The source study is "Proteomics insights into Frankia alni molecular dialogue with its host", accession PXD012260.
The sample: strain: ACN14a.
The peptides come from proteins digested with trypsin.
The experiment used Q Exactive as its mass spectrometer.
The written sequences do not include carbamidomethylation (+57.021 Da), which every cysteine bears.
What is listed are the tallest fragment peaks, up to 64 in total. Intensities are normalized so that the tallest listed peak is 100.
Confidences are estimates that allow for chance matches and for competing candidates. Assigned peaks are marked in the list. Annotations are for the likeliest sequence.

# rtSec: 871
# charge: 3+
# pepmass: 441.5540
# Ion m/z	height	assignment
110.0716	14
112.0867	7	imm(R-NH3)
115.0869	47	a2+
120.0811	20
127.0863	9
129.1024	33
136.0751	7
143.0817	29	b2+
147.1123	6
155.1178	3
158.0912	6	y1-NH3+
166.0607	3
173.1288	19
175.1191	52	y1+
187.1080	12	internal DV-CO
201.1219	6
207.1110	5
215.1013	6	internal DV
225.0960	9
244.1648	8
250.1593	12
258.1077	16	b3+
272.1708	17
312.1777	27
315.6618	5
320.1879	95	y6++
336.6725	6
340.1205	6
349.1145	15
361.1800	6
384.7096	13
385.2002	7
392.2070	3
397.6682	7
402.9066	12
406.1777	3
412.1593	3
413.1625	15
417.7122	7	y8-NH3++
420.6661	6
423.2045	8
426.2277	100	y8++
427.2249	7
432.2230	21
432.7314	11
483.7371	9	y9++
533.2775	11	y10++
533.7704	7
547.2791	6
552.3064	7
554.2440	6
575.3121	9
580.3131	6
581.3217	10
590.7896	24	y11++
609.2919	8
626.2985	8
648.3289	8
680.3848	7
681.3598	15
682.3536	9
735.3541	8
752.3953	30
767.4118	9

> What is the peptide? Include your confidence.
- AADVDPDGPPGRR [firm, 99%]